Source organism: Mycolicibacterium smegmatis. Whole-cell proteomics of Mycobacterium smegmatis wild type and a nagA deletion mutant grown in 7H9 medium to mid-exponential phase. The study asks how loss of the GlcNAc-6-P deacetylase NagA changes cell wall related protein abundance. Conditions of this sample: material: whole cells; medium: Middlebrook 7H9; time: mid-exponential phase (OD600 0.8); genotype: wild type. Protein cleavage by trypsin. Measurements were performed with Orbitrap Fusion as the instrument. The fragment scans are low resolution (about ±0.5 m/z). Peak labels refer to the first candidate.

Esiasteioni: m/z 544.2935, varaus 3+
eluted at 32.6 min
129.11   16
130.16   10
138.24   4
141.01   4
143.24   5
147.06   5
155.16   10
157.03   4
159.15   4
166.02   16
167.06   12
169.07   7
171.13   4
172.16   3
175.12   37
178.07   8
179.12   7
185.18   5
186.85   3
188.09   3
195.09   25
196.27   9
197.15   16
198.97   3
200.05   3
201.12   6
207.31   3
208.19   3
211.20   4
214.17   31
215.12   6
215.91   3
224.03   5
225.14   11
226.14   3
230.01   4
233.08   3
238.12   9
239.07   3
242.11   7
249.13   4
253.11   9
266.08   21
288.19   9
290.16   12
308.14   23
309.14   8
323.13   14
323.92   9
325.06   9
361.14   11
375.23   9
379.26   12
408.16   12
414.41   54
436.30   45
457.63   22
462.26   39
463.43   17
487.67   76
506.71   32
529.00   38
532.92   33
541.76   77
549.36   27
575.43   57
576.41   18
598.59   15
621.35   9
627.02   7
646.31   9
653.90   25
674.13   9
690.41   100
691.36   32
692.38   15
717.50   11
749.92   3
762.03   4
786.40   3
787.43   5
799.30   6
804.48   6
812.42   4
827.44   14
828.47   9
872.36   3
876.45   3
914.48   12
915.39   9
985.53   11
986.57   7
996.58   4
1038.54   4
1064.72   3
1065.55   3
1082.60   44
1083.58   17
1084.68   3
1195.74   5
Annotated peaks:
- a2, 143.24
- b2, 171.13
- y1, 175.12
- y2, 288.19
- b3-H2O, 290.16
- b3, 308.14
- y3, 375.23
- y7²⁺, 414.41
- b4, 436.30
- y8²⁺, 457.63
- y4, 462.26
- y4 M+1, 463.43
- y13³⁺, 487.67
- y14³⁺, 506.71
- b10²⁺, 529.00
- y10-H2O²⁺, 532.92
- y10²⁺, 541.76
- b5, 549.36
- y5, 575.43
- y5 M+1, 576.41
- y11²⁺, 598.59
- b6, 646.31
- y6, 690.41
- y6 M+1, 691.36
- b7, 717.50
- b8-NH3, 787.43
- b8, 804.48
- y7, 827.44
- y7 M+1, 828.47
- y8, 914.48
- y8 M+1, 915.39
- y9, 985.53
- y9 M+1, 986.57
- b10-H2O, 1038.54
- y10, 1082.60
- y10 M+1, 1083.58
- y11, 1195.74
Suggested sequence: LGHQIPASHDLSSLR [99%]
Molecular formula: C70H115N23O22 | Mass error: -0.0 ppm | Intensity explained: 66% | Bond coverage: 14 of 14 | Protein: Acetyl-coenzyme A synthetase (acsA, A0R5G1) | Protein's organism: Mycolicibacterium smegmatis